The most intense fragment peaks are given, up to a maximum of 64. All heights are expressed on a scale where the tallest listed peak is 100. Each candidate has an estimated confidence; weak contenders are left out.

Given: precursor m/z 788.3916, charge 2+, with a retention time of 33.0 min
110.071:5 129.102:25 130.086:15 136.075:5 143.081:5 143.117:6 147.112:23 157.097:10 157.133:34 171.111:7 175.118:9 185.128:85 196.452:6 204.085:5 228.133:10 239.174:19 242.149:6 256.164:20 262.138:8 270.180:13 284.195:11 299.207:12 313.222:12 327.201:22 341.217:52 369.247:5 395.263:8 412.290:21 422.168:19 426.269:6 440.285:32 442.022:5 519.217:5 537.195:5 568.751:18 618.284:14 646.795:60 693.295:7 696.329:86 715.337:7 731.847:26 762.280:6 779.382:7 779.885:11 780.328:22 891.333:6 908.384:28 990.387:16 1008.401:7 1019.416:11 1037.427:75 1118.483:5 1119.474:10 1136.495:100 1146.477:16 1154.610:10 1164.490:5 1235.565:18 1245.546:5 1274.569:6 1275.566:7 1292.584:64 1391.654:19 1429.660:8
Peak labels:
147.112	y1
262.138	y2
422.168	y3
537.195	y4
693.295	y5
780.328	y6
908.384	y7
1037.427	y8
519.217	y8²⁺
1136.495	y9
568.751	y9²⁺
1235.565	y10
618.284	y10²⁺
1292.584	y11
646.795	y11²⁺
1391.654	y12
696.329	y12²⁺
731.847	y13²⁺
185.128	b2
284.195	b3
341.217	b4
440.285	b5
1154.610	b11
1429.660	b13
715.337	b13²⁺
129.102	y1-H2O
130.086	y1-NH3
1019.416	y8-H2O
1118.483	y9-H2O
1119.474	y9-NH3
1274.569	y11-H2O
1275.566	y11-NH3
157.133	a2
313.222	a4
412.290	a5
779.382	precursor-H2O²⁺
143.117	int. AV-CO
157.097	int. VG
171.111	int. AV
228.133	int. AVG
256.164	int. VGV
327.201	int. AVGV
779.885	precursor-H2O²⁺ 13C
Sequence: LAVGVVEQSRDC[Carbamidomethyl]DK
Chance of being right: 99%
Runners-up: -
PTMs: carbamidomethylation on C12
Bond coverage: 13 of 13
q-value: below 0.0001
Precursor neutral mass: 1574.769 Da
Residues the ladder does not order: none

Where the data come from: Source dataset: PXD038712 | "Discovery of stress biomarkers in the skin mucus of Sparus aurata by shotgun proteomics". Organism of origin: Sparus aurata. Protease for the digest: trypsin. Acquisition instrument: Q Exactive.